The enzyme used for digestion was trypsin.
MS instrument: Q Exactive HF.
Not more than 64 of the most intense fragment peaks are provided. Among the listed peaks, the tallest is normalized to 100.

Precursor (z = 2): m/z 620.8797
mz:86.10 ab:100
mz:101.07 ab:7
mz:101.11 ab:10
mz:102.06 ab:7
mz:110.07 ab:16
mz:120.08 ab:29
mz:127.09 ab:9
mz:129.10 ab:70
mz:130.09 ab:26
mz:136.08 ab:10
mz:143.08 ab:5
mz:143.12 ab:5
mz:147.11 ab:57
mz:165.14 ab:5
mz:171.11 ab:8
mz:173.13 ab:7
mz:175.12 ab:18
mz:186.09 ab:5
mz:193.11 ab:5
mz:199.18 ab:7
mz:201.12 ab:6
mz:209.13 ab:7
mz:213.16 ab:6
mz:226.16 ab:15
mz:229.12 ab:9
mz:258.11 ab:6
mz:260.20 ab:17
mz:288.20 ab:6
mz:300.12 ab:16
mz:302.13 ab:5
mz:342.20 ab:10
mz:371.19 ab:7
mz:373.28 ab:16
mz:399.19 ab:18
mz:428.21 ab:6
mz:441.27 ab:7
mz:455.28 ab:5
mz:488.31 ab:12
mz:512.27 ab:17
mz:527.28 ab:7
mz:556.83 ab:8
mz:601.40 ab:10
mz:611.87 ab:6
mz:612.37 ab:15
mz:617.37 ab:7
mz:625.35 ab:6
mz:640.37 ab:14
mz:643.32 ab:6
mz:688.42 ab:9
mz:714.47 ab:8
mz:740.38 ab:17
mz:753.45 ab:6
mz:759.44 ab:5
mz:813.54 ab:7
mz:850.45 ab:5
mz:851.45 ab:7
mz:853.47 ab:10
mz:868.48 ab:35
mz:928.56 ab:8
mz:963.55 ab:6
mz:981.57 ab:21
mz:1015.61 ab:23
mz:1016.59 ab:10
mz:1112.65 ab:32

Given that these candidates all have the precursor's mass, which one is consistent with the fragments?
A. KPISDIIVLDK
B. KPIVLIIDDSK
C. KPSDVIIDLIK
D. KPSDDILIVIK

C. Matched b and y ions per candidate: 5 for A, 5 for B, 18 for C and 10 for D.

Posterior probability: 99%
Peak assignments: y1 = 147.11, y2 = 260.20, y3 = 373.28, y4 = 488.31, y5 = 601.40, y6 = 714.47, y7 = 813.54, y8 = 928.56, y9 = 1015.61, y10 = 1112.65, y10++ = 556.83, b2 = 226.16, b4 = 428.21, b5 = 527.28, b6 = 640.37, b7 = 753.45, b8 = 868.48, b9 = 981.57, y1-H2O = 129.10, y1-NH3 = 130.09, b2-NH3 = 209.13, b8-NH3 = 851.45, b9-H2O = 963.55, a1 = 101.11, prec-H2O++ = 611.87, prec-NH3++ = 612.37, ID-CO internal = 201.12, VI internal = 213.16, ID internal = 229.12, PSD internal = 300.12, SDV internal = 302.13, IID internal = 342.20, PSDV internal = 399.19, DVII internal = 441.27, IIDL internal = 455.28, PSDVI internal = 512.27, immonium L/I = 86.10